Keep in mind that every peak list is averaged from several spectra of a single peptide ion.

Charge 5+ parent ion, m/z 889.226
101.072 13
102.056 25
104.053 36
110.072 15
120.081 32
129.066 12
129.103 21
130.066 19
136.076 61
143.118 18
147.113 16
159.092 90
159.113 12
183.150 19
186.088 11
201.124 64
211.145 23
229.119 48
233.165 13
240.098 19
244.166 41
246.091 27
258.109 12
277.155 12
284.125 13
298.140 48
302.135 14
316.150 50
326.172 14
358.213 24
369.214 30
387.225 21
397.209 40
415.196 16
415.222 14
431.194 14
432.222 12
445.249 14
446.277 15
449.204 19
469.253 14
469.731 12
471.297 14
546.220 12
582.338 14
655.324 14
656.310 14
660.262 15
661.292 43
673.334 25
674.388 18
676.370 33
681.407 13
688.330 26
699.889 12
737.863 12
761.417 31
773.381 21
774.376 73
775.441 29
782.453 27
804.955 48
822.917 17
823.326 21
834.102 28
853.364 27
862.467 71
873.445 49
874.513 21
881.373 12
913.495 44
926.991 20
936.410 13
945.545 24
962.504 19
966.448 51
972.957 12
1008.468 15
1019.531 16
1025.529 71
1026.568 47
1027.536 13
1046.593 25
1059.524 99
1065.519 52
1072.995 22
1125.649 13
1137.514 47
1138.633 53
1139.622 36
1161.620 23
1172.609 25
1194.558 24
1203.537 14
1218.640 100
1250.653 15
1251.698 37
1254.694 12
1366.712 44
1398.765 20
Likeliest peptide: DLWWHDLVEQASAQHQAEEMNAEDPLFILYTSGSTGKPK
Reliability: confident
Alternative assignments: none
Chemical formula: C198H293N51O64S | Intensity explained: 42% | Order not shown by the fragments: D1-L2, W4-D6, Q10-Q16, E23-D24, P25-L26, G33-K37
Marked peaks: 147.11 [y1] | 244.17 [y2] | 674.39 [y7] | 761.42 [y8] | 862.47 [y9] | 1025.53 [y10] | 1251.70 [y12] | 1398.77 [y13] | 699.89 [y13 2+] | 804.96 [y15 2+] | 926.99 [y17 2+] | 962.50 [y18 2+] | 1019.53 [y19 2+] | 229.12 [b2] | 415.20 [b3] | 853.36 [b6] | 966.45 [b7] | 1065.52 [b8] | 1194.56 [b9] | 972.96 [b16 2+] | 1008.47 [b17 2+] | 1073.00 [b18 2+] | 1137.51 [b19 2+] | 129.10 [y1-H2O] | 688.33 [b11-H2O 2+] | 201.12 [a2] | 326.17 [internal DPL] | 358.21 [internal PLF] | 471.30 [internal PLFI] | 101.07 [immonium Q] | 102.06 [immonium E] | 104.05 [immonium M] | 110.07 [immonium H] | 120.08 [immonium F] | 136.08 [immonium Y] | 159.09 [immonium W]

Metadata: The sample analysed here came from Escherichia coli. Method used for fragmentation: HCD.